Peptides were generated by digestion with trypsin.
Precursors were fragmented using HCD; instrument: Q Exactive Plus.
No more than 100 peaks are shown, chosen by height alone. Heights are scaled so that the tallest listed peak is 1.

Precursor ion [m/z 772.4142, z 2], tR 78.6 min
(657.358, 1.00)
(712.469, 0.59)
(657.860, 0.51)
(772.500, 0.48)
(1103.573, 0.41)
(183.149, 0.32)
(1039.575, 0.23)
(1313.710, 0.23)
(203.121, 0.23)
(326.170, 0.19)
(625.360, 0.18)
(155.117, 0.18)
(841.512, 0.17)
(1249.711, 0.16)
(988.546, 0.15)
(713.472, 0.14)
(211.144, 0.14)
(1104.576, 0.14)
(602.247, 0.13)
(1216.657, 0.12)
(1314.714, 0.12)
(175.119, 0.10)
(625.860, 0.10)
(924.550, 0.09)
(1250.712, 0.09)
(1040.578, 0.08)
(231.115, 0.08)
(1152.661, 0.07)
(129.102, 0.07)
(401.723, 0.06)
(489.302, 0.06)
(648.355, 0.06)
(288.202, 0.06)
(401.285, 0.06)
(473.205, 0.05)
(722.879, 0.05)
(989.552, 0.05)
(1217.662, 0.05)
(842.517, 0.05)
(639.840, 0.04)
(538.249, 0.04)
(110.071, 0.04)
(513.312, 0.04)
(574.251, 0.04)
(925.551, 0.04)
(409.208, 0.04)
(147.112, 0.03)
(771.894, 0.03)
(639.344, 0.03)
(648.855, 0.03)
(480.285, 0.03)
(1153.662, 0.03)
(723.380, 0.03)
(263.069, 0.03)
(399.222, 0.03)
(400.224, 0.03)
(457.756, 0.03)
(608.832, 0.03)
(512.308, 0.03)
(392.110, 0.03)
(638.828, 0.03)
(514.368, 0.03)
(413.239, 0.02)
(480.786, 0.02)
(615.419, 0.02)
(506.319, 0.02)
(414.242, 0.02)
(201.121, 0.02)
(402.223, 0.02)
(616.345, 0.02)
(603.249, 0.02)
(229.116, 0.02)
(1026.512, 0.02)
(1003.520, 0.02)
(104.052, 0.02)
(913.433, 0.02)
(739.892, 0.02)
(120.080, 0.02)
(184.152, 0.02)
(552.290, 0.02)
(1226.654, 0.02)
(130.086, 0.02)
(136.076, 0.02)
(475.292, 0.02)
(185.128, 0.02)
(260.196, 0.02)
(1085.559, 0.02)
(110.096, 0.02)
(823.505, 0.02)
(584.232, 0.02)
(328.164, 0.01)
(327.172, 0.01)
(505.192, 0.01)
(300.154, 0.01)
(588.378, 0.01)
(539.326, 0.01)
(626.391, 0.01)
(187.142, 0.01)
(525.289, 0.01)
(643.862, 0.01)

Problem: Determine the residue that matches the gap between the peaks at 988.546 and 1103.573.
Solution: Subtraction gives 115.027, which matches the residue mass of aspartate (D) (115.027).

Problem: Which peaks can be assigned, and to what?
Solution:
* 175.119 = y(1) +R
* 288.202 = y(2) +L
* 401.285 = y(3) +L
* 514.368 = y(4) +L
* 615.419 = y(5) +T
* 712.469 = y(6) +P
* 841.512 = y(7) +E
* 988.546 = y(8) +M(+15.99)
* 1103.573 = y(9) +D
* 552.290 = y(9)^2
* 1216.657 = y(10) +L
* 608.832 = y(10)^2
* 1313.710 = y(11) +P
* 657.358 = y(11)^2
* 722.879 = y(12)^2 +M
* 231.115 = b(2) +VM
* 328.164 = b(3) +P
* 823.505 = y(7)-H2O
* 924.550 = y(8)-CH4SO
* 1039.575 = y(9)-CH4SO
* 1085.559 = y(9)-H2O
* 1152.661 = y(10)-CH4SO
* 1249.711 = y(11)-CH4SO
* 625.360 = y(11)-CH4SO^2
* 648.355 = y(11)-H2O^2
* 203.121 = a(2)
* 183.149 = internal PL-CO
* 201.121 = internal LD-CO
* 211.144 = internal PL
* 229.116 = internal LD
* 263.069 = internal DM(+15.99)
* 326.170 = internal PLD
* 392.110 = internal DM(+15.99)E
* 473.205 = internal PLDM(+15.99)
* 505.192 = internal LDM(+15.99)E
* 602.247 = internal PLDM(+15.99)E
* 104.052 = imm(M)
* 184.152 = internal PL-CO 13C
* 327.172 = internal PLD 13C
* 603.249 = internal PLDM(+15.99)E 13C
* 625.860 = y(11)-CH4SO^2 13C
* 648.855 = y(11)-H2O^2 13C
* 657.860 = y(11)^2 13C
* 713.472 = y(6) 13C
* 723.380 = y(12)^2 13C
* 842.517 = y(7) 13C
* 925.551 = y(8)-CH4SO 13C
* 989.552 = y(8) 13C
* 1040.578 = y(9)-CH4SO 13C
* 1104.576 = y(9) 13C
* 1153.662 = y(10)-CH4SO 13C
* 1217.662 = y(10) 13C
* 1250.712 = y(11)-CH4SO 13C
* 1314.714 = y(11) 13C

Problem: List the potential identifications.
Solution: VMPLDM(+15.99)EPTLLLR
Certainty: 0.99